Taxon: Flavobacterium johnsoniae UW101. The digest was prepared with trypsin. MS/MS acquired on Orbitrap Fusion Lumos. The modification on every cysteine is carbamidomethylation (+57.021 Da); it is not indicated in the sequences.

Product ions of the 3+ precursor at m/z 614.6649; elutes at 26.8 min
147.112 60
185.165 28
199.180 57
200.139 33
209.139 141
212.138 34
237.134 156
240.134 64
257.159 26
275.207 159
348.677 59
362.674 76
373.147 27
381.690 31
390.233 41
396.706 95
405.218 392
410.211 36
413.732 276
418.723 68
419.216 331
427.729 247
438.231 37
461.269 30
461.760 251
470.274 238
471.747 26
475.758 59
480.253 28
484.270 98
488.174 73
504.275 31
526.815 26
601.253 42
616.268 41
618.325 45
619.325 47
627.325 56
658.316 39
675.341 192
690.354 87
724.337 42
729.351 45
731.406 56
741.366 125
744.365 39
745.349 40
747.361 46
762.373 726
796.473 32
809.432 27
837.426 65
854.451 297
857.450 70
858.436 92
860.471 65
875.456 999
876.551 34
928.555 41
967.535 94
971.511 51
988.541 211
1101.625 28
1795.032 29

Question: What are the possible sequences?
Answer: HVKDFNLIISGNNDKK
How sure: secure, 99%

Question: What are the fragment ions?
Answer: 875.456 is y_8; 762.373 is y_7; 419.216 is b_7-NH3(2+); 854.451 is b_7; 427.729 is b_7(2+); 988.541 is y_9; 675.341 is y_6; 275.207 is y_2; 237.134 is b_2; 209.139 is a_2; 741.366 is b_6; 484.270 is b_8(2+); 967.535 is b_8; 858.436 is y_8-NH3; 362.674 is b_6-NH3(2+); 857.450 is y_8-H2O; 418.723 is b_7-H2O(2+); 837.426 is b_7-NH3; 147.112 is y_1; 475.758 is b_8-NH3(2+); 627.325 is b_5; 971.511 is y_9-NH3; 618.325 is y_5; 724.337 is b_6-NH3; 390.233 is y_3; 745.349 is y_7-NH3; 744.365 is y_7-H2O; 658.316 is y_6-NH3; 438.231 is y_8(2+); 504.275 is y_4; 381.690 is y_7(2+); 1101.625 is y_10; 480.253 is b_4; 373.147 is int SGNN

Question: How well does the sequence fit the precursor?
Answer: Calc. m/z 614.6671, error -3.6 ppm.

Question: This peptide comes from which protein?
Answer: Candidate alpha-glycosyltransferase Glycosyltransferase family 4 (Fjoh_2517, A5FGX9), residues 205 to 220.

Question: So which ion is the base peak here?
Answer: The peak at m/z 875.456 is the ion y_8, which here means the last 8 residues (ISGNNDKK), charge 1+.